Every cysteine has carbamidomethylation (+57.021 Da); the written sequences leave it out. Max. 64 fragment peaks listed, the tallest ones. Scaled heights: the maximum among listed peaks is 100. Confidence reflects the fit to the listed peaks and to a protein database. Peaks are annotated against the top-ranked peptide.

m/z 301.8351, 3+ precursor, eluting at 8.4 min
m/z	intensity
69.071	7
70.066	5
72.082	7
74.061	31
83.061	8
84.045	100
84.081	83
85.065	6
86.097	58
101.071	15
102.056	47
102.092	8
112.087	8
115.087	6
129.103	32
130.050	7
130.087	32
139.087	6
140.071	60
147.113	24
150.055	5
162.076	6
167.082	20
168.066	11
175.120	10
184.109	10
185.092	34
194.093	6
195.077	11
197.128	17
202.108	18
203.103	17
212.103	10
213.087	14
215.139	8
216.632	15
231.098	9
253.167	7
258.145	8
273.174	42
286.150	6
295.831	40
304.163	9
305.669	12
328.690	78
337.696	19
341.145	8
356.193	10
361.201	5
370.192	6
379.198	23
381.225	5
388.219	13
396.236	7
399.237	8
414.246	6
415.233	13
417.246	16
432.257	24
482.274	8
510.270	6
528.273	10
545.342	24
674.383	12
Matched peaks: 74.061 y1++; 84.045 Imm-E-H2O; 84.081 Imm-K-NH3; 86.097 Imm-L/I; 101.071 a1; 102.056 Imm-E; 112.087 Imm-R-NH3; 129.103 y1-H2O; 130.087 y1-NH3; 147.113 y1; 203.103 internal-TE-CO; 212.103 b2-H2O; 213.087 b2-NH3; 216.632 y3++; 231.098 internal-TE; 258.145 y2-H2O; 273.174 y4++; 286.150 internal-RE; 295.831 parent-H2O+++; 305.669 b5-H2O++; 328.690 y5-H2O++; 337.696 y5++; 341.145 b3-H2O; 370.192 b6-H2O++; 379.198 b6++; 381.225 internal-EIR-H2O; 388.219 y6++; 399.237 internal-EIR; 414.246 y3-H2O; 415.233 y3-NH3; 432.257 y3; 545.342 y4; 674.383 y5
Peptide matches:
- QTEIREK (99%)
PTMs: none
Theoretical neutral mass: 902.4821 Da
Mass error: +1.5 ppm
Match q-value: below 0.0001
Residues whose order the peaks leave open: R5-E6

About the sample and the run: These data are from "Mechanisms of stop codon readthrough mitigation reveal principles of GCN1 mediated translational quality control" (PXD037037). The study covers Caenorhabditis elegans and Homo sapiens. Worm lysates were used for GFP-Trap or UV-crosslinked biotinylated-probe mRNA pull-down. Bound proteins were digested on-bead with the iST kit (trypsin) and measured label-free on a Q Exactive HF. The peptides come from proteins digested with trypsin. Which instrument and fragmentation? Q Exactive HF and HCD.